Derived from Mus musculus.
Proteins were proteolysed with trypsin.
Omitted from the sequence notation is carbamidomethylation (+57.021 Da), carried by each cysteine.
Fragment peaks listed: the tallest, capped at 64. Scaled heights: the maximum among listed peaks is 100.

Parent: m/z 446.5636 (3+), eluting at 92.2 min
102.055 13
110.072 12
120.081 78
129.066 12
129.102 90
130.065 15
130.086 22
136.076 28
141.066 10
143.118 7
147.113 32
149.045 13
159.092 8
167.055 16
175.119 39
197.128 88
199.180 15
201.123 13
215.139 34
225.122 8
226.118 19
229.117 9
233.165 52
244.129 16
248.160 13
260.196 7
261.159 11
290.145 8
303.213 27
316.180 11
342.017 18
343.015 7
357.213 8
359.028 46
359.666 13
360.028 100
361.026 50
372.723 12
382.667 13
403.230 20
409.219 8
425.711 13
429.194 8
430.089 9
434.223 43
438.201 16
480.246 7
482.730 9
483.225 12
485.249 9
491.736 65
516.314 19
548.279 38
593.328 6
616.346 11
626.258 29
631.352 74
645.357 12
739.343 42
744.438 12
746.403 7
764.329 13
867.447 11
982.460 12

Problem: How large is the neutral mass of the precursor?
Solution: The calculation (m/z − 1.00728) × 3 returns 1336.669 Da.

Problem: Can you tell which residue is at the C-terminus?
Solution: It is lysine (K).

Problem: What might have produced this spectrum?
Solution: ELLDKICW(diox)TK
Est. probability: 0.90

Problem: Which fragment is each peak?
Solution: 102.055 a1, 129.102 y1-H2O, 130.086 y1-NH3, 147.113 y1, 159.092 imm(W), 215.139 a2, 225.122 b2-H2O, 248.160 y2, 357.213 int(LDK), 425.711 y6-NH3++, 434.223 y6++, 482.730 y7-H2O++, 483.225 y7-NH3++, 491.736 y7++, 548.279 y8++, 626.258 y4, 739.343 y5, 867.447 y6, 982.460 y7

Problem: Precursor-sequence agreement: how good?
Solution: Since the calculated m/z is 446.5638, the error works out to -0.5 ppm.

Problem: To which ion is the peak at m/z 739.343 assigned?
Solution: Ion y5 is the peak at m/z 739.343: the last 5 residues (ICWTK), charge 1+.

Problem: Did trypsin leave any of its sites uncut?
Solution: The missed-cleavage count is 1, with no cut after K5.